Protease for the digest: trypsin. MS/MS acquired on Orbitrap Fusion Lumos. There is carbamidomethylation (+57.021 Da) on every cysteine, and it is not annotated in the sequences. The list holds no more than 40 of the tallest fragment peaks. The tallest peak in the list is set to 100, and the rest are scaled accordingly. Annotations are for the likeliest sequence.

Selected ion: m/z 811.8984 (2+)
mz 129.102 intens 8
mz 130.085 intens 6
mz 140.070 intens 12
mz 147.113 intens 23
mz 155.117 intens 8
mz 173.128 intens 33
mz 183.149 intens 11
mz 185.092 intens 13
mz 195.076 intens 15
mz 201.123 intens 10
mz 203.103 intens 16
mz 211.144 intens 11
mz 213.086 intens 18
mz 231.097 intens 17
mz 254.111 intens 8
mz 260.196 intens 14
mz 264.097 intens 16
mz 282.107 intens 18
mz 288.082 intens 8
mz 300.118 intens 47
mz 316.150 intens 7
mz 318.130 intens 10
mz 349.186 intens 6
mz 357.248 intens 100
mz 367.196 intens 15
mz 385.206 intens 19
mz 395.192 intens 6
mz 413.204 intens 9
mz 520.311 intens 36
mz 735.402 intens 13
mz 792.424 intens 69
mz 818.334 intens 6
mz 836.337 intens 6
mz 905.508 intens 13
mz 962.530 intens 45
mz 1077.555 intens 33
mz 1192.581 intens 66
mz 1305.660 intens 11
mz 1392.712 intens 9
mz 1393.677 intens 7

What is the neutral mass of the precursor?
1621.782 Da, i.e. (m/z − 1.00728) × 2.

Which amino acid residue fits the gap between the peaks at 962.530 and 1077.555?
The gap comes to 115.025. The residue that fits is aspartate (D), residue mass 115.027.

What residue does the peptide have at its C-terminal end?
That is lysine (K).

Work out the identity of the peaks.
y3+	357.248
y7+	792.424
y11+	1192.581
b3-H2O+	300.118
y9+	962.530
y4+	520.311
SI-CO internal	173.128
y10+	1077.555
y1+	147.113
b2-H2O+	213.086
b2+	231.097
a2+	203.103
y2+	260.196
y6+	735.402
y8+	905.508
PL internal	211.144
y12+	1305.660
PL-CO internal	183.149
SI internal	201.123
b3+	318.130
b4-H2O+	413.204
y1-H2O+	129.102
DDG internal	288.082
SID internal	316.150
y1-NH3+	130.085

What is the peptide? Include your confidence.
ETSIDDGLGSQYPLK, probability 0.99

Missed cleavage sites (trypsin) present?
Count: 0.

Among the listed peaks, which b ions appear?
b2 and b3.